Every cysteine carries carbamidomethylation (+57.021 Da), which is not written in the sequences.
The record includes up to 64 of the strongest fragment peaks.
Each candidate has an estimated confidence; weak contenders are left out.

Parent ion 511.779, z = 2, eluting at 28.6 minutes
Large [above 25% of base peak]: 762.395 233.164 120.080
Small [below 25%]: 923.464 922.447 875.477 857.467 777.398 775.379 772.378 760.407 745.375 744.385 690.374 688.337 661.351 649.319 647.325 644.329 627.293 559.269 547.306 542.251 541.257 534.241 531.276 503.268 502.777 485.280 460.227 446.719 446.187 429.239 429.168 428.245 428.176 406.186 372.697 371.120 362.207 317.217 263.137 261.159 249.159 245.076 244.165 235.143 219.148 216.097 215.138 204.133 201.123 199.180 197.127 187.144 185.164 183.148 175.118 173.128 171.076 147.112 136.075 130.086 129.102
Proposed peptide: FLTNTEIGK (0.99)
Modifications: none; Theoretical neutral mass: 1021.5444 Da; Intensity explained: 61%; Bonds covered: 7 of 8; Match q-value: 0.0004; From protein: glutamate synthase (NADH) (CELE_W07E11.1, K8F7V7); Precursor neutral mass: 1021.543 Da; Order not shown by the fragments: T5-E6
Assignments: immonium F 120.080, y1-H2O 129.102, y1-NH3 130.086, y1 147.112, int. LT-CO 187.144, int. LT-H2O 197.127, y2 204.133, int. LT 215.138, int. TN 216.097, a2 233.164, b2 261.159, y3 317.217, b3 362.207, y7-H2O 2+ 372.697, y4-H2O 428.245, int. TNTE 446.187, parent-NH3 2+ 503.268, y5 547.306, y6 661.351, y7-H2O 744.385, y7-NH3 745.375, y7 762.395, y8-H2O 857.467, y8 875.477

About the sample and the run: In terms of species, the sample is from Caenorhabditis elegans. Conditions of this sample: material: embryos; treatment: heat stress (26 °C); extract: GFP-Trap immunoprecipitation. Peptides were produced with trypsin as the protease. These are HCD spectra acquired on Orbitrap Exploris 480.